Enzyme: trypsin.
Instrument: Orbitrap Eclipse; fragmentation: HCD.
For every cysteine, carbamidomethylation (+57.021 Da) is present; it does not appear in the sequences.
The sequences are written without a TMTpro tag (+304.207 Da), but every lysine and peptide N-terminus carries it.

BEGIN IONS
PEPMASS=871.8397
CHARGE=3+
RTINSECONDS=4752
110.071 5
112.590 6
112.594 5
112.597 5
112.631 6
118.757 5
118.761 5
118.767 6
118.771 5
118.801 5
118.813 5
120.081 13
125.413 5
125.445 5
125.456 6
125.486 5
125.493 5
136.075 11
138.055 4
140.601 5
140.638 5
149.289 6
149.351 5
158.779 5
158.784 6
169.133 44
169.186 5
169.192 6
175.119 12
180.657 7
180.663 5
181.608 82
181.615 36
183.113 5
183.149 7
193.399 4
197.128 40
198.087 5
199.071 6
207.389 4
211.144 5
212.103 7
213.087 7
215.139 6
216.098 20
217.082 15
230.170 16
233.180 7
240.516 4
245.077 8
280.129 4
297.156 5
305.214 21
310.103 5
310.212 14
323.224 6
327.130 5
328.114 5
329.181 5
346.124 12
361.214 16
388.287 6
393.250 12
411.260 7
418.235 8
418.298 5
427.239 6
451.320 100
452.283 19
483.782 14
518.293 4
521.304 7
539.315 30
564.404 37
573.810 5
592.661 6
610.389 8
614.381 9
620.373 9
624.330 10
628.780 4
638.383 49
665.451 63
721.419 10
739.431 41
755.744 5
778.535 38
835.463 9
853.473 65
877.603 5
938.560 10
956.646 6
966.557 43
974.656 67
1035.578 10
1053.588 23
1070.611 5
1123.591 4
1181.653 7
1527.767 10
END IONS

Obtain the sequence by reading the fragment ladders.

The uncharged mass of the precursor at m/z 871.8397 (3+) is 2612.497 Da.

We read the y series from the C-terminus, starting from water plus a proton (19.018):
y1 451.320: +432.302 = K(+304.21)
y2 564.404: +113.084 = L/I
y3 665.451: +101.047 = T
y4 778.535: +113.084 = L/I
y5 877.603: +99.068 = V
y6 974.656: +97.053 = P
Last y ion to whole peptide (MH+): 1638.85 = residues left unassigned

b ions, from the N-terminus, starting at a proton (1.007):
b1 452.283: +451.276 = F with the terminal +304.21
b2 539.315: +87.032 = S
b3 638.383: +99.068 = V
b4 739.431: +101.048 = T
b5 853.473: +114.042 = N
b6 966.557: +113.084 = L/I
b7 1053.588: +87.031 = S
b8 1181.653: +128.065 = Q

From b 1181.653, y 974.656 and the neutral mass: 458.20 = residues left unassigned

Result: FSVTNLSQ<458.20>PVLTLK, incomplete where a mass is shown. Each L may be isoleucine.

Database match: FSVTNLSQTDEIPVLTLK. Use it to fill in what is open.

458.20 Da is TDEI, whose residues add up to 458.201.
Whole peptide: calculated 2612.492 Da, measured 2612.497.

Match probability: 0.99
Fragment annotation: imm. F at 120.081; int(PV-28) at 169.133; int(IP-28) at 183.149; int(PV) at 197.128; int(TN-18) at 198.087; int(TD-18) at 199.071; int(IP) at 211.144; int(LT) at 215.139; int(TN) at 216.098; int(TD) at 217.082; int(DE) at 245.077; tag ion at 305.214; int(IPV) at 310.212; int(TDE-18) at 328.114; int(TNL) at 329.181; int(TDE) at 346.124; int(PVLT) at 411.260; y1 at 451.320; b1 at 452.283; b2-18 at 521.304; b2 at 539.315; y2 at 564.404; a3 at 610.389; b3-18 at 620.373; b3 at 638.383; y3 at 665.451; b4-18 at 721.419; b4 at 739.431; y4 at 778.535; b5-18 at 835.463; b5 at 853.473; y5 at 877.603; a6 at 938.560; y6-18 at 956.646; b6 at 966.557; y6 at 974.656; b7-18 at 1035.578; b7 at 1053.588; b8 at 1181.653